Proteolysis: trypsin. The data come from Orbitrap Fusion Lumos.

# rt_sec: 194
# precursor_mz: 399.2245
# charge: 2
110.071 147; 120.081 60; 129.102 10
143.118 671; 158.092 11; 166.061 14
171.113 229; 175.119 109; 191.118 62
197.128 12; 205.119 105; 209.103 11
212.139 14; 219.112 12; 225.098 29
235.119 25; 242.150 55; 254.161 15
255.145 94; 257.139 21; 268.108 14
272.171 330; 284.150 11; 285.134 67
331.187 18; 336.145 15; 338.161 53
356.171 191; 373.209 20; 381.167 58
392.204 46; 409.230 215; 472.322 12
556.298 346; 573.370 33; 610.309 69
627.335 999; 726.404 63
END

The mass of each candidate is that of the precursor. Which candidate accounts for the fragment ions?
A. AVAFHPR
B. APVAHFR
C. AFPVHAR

Choice A (AVAFHPR). In terms of matched b and y ions, the counts are 8 for A, 2 for B and 3 for C.

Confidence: confident, 99%
Marked peaks:
175.119,y1
272.171,y2
409.230,y3
556.298,y4
627.335,y5
726.404,y6
171.113,b2
242.150,b3
158.092,y1-NH3
254.161,y2-H2O
255.145,y2-NH3
392.204,y3-NH3
610.309,y5-NH3
143.118,a2
191.118,int(AF-CO)
219.112,int(AF)
235.119,int(HP)
257.139,int(FH-CO)
285.134,int(FH)
356.171,int(AFH)
110.071,imm H
120.081,imm F